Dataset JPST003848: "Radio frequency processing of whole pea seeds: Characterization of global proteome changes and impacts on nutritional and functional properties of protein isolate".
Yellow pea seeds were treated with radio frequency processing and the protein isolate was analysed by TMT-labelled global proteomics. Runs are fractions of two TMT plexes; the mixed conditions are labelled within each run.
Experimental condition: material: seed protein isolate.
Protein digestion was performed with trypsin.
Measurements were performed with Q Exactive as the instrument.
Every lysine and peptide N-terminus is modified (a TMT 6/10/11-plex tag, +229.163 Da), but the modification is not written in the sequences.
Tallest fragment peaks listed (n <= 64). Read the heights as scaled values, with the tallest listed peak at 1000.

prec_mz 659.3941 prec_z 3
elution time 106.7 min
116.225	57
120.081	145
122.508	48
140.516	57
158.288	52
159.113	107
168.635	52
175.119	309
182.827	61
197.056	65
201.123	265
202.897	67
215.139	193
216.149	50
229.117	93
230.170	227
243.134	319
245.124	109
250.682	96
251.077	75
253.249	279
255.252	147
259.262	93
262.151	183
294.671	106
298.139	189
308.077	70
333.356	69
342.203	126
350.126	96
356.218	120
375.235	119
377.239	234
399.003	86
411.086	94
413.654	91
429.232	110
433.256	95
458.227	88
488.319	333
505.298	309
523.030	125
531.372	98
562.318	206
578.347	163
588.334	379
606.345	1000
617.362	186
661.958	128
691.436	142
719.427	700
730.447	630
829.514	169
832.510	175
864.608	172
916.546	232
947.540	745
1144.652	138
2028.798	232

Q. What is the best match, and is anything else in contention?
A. FQTLIDLSVIEILSR (prob. 0.99)

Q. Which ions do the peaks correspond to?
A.
ion	m/z
F immonium	120.081
y1	175.119
internal LS	201.123
internal TL	215.139
internal ID	229.117
whole tag	230.170
internal IE	243.134
y2-NH3	245.124
y2	262.151
internal LID	342.203
internal IEI	356.218
y3	375.235
b1	377.239
internal IDLS	429.232
y4	488.319
b2	505.298
a3	578.347
b3-H2O	588.334
b3	606.345
y5	617.362
a4	691.436
b4	719.427
y6	730.447
y7	829.514
b5	832.510
y8	916.546
b6	947.540
y10	1144.652